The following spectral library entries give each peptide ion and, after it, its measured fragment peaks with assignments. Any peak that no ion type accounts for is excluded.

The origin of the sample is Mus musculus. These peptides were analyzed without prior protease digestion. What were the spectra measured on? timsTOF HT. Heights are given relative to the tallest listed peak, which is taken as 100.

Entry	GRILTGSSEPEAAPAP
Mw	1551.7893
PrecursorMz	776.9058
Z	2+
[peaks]
- 284.159 | 100 (y3+)
- 298.138 | 6 (internal PEA)
- 355.195 | 19 (y4+)
- 426.233 | 5 (y5+)
- 541.349 | 7 (b5+)
- 564.290 | 5 (b11++)
- 599.809 | 24 (b12++)
- 600.307 | 28 (b12++ M+1)
- 626.821 | 16 (b13-NH3++)
- 635.328 | 50 (b13++)
- 652.326 | 7 (y7+)
- 674.848 | 4 (b14-H2O++)
- 675.355 | 5 (b14-H2O++ M+1)
- 683.860 | 23 (b14++)
- 710.363 | 4 (b15-H2O++)
- 719.374 | 45 (b15++)
- 772.436 | 8 (b8+)
- 901.473 | 28 (b9+)
- 1198.607 | 6 (b12+)
- 1269.634 | 34 (b13+)
Certainty: secure